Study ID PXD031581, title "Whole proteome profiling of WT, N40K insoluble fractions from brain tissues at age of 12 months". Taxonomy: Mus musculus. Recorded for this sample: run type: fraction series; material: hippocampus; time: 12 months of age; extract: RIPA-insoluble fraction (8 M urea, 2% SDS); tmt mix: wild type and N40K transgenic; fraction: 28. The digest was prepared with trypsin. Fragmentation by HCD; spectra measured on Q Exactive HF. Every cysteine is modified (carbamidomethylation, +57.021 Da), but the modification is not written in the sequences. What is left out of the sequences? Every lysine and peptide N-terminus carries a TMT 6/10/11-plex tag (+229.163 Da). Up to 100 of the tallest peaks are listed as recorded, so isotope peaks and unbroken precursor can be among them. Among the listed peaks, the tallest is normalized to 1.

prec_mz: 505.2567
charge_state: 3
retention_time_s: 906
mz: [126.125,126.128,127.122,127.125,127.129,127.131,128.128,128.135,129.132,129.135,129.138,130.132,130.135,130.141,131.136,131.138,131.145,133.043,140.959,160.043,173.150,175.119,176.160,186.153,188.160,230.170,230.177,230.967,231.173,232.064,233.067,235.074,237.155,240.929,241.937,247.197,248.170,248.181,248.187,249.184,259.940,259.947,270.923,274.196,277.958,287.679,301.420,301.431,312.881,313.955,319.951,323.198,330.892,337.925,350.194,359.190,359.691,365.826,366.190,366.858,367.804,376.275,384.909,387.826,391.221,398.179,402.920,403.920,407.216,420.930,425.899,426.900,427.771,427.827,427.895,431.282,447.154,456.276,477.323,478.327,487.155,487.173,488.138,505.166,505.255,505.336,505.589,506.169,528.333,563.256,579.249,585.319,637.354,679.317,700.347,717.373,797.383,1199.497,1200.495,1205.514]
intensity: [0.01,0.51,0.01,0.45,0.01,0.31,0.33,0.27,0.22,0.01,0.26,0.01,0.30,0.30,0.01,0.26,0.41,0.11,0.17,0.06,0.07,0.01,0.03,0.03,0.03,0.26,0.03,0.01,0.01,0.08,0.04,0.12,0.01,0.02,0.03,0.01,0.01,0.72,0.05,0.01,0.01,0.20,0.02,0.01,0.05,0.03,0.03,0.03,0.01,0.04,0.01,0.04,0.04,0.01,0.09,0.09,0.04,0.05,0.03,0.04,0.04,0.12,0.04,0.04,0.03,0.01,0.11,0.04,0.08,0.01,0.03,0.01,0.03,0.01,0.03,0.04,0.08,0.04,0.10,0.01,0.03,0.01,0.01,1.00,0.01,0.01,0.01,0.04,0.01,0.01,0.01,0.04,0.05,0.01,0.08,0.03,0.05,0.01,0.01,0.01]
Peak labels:
376.275: y1
477.323: y2
637.354: y3
797.383: y4
237.155: b2²⁺
717.373: b4
359.190: b4²⁺
456.276: b2-NH3
585.319: b3-NH3
700.347: b4-NH3
505.255: p³⁺
133.043: imm C(cam)
230.170: whole tag
126.125: reporter
126.128: reporter
127.122: reporter
127.125: reporter
127.129: reporter
127.131: reporter
128.128: reporter
128.135: reporter
129.132: reporter
129.135: reporter
129.138: reporter
130.132: reporter
130.135: reporter
130.141: reporter
131.136: reporter
131.138: reporter
131.145: reporter
231.173: whole tag iso1
359.691: b4²⁺ iso1
478.327: y2 iso1
505.589: p³⁺ iso1
Best match: SREDCCTK, probability 0.99
Calculated monoisotopic mass: 1512.7430 Da; Error: +3.4 ppm; Backbone bonds with an ion: 5 of 7; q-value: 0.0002; From protein: Isoform 2 of Neuronal membrane glycoprotein M6-b (Gpm6b, P35803-2); Residues: 297-304; Neutral mass: 1512.748 Da; Residues the ladder does not order: S1-R2, E3-D4